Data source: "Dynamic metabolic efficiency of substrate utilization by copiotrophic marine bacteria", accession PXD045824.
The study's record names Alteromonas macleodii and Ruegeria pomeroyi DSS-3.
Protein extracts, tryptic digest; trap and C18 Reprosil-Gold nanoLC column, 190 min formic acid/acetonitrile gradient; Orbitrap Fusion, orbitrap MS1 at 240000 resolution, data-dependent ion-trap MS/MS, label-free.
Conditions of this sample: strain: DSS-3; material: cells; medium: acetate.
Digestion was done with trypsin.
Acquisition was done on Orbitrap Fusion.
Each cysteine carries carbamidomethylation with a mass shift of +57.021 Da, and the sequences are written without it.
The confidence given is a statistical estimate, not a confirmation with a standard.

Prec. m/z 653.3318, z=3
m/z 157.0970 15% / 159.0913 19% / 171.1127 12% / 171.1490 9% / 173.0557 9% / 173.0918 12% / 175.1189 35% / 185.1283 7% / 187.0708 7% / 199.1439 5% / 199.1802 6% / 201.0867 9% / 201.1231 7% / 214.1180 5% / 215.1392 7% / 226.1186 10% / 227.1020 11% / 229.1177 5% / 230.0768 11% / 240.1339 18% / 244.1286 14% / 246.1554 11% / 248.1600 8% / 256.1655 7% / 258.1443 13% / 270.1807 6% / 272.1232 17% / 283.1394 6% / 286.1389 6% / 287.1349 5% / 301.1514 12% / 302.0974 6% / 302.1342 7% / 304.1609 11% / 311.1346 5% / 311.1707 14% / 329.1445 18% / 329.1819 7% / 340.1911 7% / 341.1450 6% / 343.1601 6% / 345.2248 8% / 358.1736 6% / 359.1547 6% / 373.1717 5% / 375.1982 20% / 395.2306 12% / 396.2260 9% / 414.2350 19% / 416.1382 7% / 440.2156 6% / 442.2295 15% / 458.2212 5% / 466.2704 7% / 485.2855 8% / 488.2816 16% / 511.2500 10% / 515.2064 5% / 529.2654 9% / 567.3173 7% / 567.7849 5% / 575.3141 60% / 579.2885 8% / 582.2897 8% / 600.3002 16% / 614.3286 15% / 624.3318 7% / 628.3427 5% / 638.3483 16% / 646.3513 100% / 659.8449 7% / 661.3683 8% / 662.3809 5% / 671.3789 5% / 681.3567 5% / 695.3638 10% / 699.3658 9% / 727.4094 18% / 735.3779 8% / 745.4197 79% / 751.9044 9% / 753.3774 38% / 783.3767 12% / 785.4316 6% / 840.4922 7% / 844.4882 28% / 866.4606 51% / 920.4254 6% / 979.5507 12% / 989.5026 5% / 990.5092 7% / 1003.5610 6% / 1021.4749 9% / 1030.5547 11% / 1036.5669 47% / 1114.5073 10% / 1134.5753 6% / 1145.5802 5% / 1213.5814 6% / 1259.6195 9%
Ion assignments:
- 646.35: y6
- 745.42: y7
- 575.31: y5
- 175.12: y1
- 844.49: y8
- 375.20: y3
- 414.24: y8-NH3^2+
- 329.14: internal-VND
- 240.13: b3-H2O
- 727.41: y7-H2O
- 272.12: internal-AEA
- 600.30: b7
- 488.28: y4
- 157.10: b2
- 311.17: b4-H2O
- 258.14: b3
- 171.11: internal-AV
- 173.09: internal-TA
- 230.08: internal-ND
- 304.16: y2
- 1030.55: y10
- 1114.51: b12
- 511.25: b6-H2O
- 171.15: internal-VV-CO
- 201.09: internal-AE
- 529.27: b6
- 1259.62: y12
- 699.37: b8
- 173.06: internal-DG
- 582.29: b7-H2O
- 187.07: internal-GE
- 201.12: internal-VT
- 416.14: internal-NDGE
- 185.13: internal-LA
- 302.13: internal-TAE
- 329.18: b4
- 302.10: internal-DGE
- 270.18: internal-VVA
- 358.17: y3-NH3
- 343.16: internal-AEAA
- 440.22: b5-H2O
- 286.14: internal-GEV
- 229.12: internal-EV
- 214.12: internal-VN
- 681.36: b8-H2O
- 287.13: y2-NH3
- 628.34: y6-H2O
- 1145.58: y11
- 199.14: internal-VV
- 458.22: b5
- 373.17: internal-TAEA
Putative peptide: GVTAEAAVNDGEVVASLAER
Chance of being right: 99%
Chemical formula: C81H136N24O32
Calculated mass: 1956.9752 Da
Error: -0.9 ppm
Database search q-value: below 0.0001
From protein: DNA-directed RNA polymerase subunit beta' (rpoC, Q5LMQ6)
Organism: Ruegeria pomeroyi
Neutral mass: 1956.974 Da
Order taken from the database: G1-V2, G11-E12